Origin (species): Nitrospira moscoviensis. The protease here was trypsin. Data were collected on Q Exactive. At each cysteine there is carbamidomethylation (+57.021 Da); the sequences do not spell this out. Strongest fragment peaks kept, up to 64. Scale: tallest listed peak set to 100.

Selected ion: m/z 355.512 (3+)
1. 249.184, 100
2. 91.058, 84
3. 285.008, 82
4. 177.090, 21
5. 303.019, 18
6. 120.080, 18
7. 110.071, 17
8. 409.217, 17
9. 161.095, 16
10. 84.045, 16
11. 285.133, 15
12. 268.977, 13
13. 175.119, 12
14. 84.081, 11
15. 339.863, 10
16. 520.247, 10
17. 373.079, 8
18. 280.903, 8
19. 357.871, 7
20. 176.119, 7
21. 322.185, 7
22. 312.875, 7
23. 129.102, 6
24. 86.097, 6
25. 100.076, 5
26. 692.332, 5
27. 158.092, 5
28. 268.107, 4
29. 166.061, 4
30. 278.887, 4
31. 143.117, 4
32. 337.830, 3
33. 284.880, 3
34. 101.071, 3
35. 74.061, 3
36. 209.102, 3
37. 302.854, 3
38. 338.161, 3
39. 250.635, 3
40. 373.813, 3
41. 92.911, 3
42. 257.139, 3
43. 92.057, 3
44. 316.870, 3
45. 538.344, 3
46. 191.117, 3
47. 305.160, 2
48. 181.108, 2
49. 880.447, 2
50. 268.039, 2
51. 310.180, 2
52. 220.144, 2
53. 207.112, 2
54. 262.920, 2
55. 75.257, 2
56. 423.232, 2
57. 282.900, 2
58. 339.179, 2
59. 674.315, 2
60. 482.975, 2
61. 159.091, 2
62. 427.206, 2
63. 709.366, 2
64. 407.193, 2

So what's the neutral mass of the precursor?
(m/z − 1.00728) × 3 = 1063.514 Da.

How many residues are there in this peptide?
Peptide length = 9 residues.

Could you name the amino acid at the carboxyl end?
It is arginine (R).

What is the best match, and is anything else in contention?
AFHATQSFR
Confidence: 99%
Alternative assignments: nothing close

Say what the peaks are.
120.080: imm(F); 110.071: imm(H); 409.217: y3; 84.045: imm(Q-NH3); 175.119: y1; 520.247: y4-NH3; 322.185: y2; 692.332: y6-NH3; 158.092: y1-NH3; 101.071: imm(Q); 74.061: imm(T); 338.161: b3-H2O; 191.117: a2; 305.160: y2-NH3; 427.206: b4

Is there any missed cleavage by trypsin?
No, none.

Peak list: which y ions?
y1, y2 and y3.